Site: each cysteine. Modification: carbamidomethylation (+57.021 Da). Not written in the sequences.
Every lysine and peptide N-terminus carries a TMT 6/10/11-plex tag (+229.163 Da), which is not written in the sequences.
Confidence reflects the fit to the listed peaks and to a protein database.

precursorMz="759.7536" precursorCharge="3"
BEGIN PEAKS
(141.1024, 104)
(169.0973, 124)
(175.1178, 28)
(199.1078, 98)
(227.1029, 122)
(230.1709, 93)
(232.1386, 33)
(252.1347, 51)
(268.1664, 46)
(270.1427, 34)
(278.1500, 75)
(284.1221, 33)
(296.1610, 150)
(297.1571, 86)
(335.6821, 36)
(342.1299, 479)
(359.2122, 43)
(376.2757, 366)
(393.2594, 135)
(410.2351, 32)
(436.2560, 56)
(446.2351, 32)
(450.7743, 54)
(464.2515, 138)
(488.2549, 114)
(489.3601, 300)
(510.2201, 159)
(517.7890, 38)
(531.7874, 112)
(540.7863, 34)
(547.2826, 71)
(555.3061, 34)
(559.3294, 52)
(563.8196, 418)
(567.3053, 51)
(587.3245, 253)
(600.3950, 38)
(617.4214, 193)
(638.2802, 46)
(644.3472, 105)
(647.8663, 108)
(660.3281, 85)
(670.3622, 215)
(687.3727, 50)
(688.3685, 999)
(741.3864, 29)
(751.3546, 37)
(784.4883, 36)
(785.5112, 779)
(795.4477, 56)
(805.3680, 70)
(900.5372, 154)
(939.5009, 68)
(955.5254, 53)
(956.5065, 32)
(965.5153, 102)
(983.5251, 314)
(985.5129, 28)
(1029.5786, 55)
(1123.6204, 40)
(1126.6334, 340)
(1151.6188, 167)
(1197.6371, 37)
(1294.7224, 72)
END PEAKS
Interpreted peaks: 376.2757 [y1], 489.3601 [y2], 617.4214 [y3], 785.5112 [y5], 393.2594 [y5 2+], 900.5372 [y6], 450.7743 [y6 2+], 1029.5786 [y7], 1126.6334 [y8], 563.8196 [y8 2+], 1294.7224 [y10], 647.8663 [y10 2+], 795.4477 [y13 2+], 359.2122 [b1], 488.2549 [b2], 587.3245 [b3], 688.3685 [b4], 983.5251 [b7], 1151.6188 [b9], 600.3950 [y3-NH3], 555.3061 [y8-NH3 2+], 670.3622 [b4-H2O], 965.5153 [b7-H2O], 559.3294 [a3], 955.5254 [a7], 1123.6204 [a9], 141.1024 [internal-PA-CO], 169.0973 [internal-PA], 199.1078 [internal-TP], 227.1029 [internal-PE], 252.1347 [internal-TPA-H2O], 270.1427 [internal-TPA], 278.1500 [internal-TPP-H2O], 284.1221 [internal-DPA], 296.1610 [internal-TPP], 297.1571 [internal-PAQ], 342.1299 [internal-PED], 464.2515 [internal-PPTPA], 510.2201 [internal-PAPED], 638.2802 [internal-PEDPAQ], 230.1709 [tag ion]
Candidate: EEVTPPTPAPEDPAQLK
Conf.: very strong, 99%
Modified residues: only the fixed ones
Monoisotopic mass: 2276.2306 Da
Matched intensity: 86%
Cleavages seen: 12 of 16
Protein: Protein LYRIC (Mtdh, Q9Z1W6)
Residues: 90-106
Order taken from the database: P5-T7, P8-A9, P13-A14

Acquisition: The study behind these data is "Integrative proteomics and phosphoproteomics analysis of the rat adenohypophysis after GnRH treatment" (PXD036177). Sample source (organism): Rattus norvegicus. Conditions of this sample: material: adenohypophysis; multiplexed conditions: negative control and GnRH (gonadorelin) treated. Protein cleavage by trypsin. Run on Q Exactive HF, fragmented with HCD.